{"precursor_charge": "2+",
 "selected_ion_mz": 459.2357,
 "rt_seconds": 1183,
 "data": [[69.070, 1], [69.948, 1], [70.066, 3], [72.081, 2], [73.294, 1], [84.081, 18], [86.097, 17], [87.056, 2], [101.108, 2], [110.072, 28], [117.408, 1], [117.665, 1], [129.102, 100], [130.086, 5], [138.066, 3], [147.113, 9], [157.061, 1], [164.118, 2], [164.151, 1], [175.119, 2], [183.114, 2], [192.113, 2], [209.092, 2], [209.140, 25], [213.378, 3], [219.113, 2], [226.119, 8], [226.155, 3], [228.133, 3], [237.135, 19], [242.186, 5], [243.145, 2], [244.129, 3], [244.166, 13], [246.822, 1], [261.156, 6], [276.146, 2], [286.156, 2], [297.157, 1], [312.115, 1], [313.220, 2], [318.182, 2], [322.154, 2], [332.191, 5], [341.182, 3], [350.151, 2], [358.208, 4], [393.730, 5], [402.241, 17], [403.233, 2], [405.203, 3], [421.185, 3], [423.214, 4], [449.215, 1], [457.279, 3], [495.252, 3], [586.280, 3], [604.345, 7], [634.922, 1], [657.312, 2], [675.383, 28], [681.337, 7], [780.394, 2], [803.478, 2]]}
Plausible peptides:
1) HVWYANK [confident]
Modified residues: none | Formula: C44H60N12O10 | Mass error: +1.4 ppm | Intensity explained: 60% | Bonds covered: 6 of 6 | Precursor neutral mass: 916.457 Da
Peaks accounted for: 147.113 = y1 | 261.156 = y2 | 332.191 = y3 | 495.252 = y4 | 681.337 = y5 | 780.394 = y6 | 237.135 = b2 | 423.214 = b3 | 586.280 = b4 | 657.312 = b5 | 129.102 = y1-H2O | 130.086 = y1-NH3 | 243.145 = y2-H2O | 244.129 = y2-NH3 | 405.203 = b3-H2O | 209.140 = a2 | 421.185 = int. WYA | 449.215 = int. VWY | 72.081 = immonium V | 84.081 = immonium K-NH3 | 87.056 = immonium N | 101.108 = immonium K | 110.072 = immonium H

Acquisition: The analysed material came from Maribacter sp. MAR_2009_72. Experimental condition: strain: MAR_2009_72 (DSM 29384); material: cells; medium: HaHa_100V with 0.3 g/L casamino acids; treatment: galactose; dose: 2 g/L; time: harvest at OD600 0.25. Cleavage enzyme: trypsin. Spectra were recorded on Q Exactive HF using HCD fragmentation.